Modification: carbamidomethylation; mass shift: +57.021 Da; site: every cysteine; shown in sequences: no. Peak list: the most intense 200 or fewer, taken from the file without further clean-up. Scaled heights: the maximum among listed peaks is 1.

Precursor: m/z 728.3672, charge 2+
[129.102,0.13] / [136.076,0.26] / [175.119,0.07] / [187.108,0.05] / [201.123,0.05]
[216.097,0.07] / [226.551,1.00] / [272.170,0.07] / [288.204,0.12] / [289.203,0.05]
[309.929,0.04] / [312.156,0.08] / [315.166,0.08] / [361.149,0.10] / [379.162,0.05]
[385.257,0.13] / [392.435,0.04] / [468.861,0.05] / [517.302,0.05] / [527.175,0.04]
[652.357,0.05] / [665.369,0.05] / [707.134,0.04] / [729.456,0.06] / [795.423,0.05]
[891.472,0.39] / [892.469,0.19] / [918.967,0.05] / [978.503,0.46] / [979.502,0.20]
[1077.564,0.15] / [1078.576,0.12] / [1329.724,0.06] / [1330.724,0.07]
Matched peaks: 175.119 [y1]; 272.170 [y2]; 385.257 [y3]; 891.472 [y7]; 978.503 [y8]; 1077.564 [y9]; 379.162 [b3]; 361.149 [b3-H2O]; 187.108 [internal-VS]; 216.097 [internal-SQ]; 315.166 [internal-SQV]; 136.076 [immonium Y]; 892.469 [y7 isotope]; 979.502 [y8 isotope]; 1078.576 [y9 isotope]
Assignment: YSQVSPFFDLPR
Posterior probability: 0.99
Also possible: none found
PTMs: none | Calculated monoisotopic mass: 1454.7194 Da | Precursor error: +0.3 ppm | Explained intensity: 54% | Cleavages seen: 6 of 11 | Protein match: EamA domain-containing protein (FOMPIDRAFT_134312, S8ENY9) | Residues: 281-292 | Precursor neutral mass: 1454.720 Da | Residues the ladder does not order: Y1-Q3, P6-D9

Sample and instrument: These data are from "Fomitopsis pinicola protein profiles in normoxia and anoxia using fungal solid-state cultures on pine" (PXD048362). The analysed material came from Fomitopsis pinicola. Protease for the digest: trypsin. The data come from Orbitrap Exploris 480.